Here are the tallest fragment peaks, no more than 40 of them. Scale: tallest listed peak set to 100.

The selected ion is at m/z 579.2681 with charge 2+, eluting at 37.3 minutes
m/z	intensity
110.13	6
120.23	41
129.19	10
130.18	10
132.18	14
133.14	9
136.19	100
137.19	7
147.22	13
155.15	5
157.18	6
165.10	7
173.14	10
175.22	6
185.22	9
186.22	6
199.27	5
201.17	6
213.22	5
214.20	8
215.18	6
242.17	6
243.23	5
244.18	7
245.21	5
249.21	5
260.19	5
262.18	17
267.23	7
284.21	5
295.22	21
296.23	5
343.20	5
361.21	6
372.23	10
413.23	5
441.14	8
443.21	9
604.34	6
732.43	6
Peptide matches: {"FNVNEQMYL": 0.99}
PTMs: none | Elemental formula: C52H76N12O16S | Cleavages seen: 6 of 8 | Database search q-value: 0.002 | Precursor neutral mass: 1156.522 Da | Specificity: one end was not made by the enzyme
Marked peaks: y(1) = 132.18, Y immonium = 136.19, b(2)-H2O = 244.18, b(2) = 262.18, y(2) = 295.22, b(3)-H2O = 343.20, b(3) = 361.21, b(5) = 604.34, b(6) = 732.43

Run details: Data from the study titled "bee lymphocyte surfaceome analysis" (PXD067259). organism=Apis mellifera. Conditions of this sample: material: hemocytes; extract: cell-surface tryptic shaving peptides. Proteins were proteolysed with trypsin. Instrument: Orbitrap Exploris 240 (fragmentation by HCD). Low-resolution MS/MS; allow 0.5 m/z on fragment masses.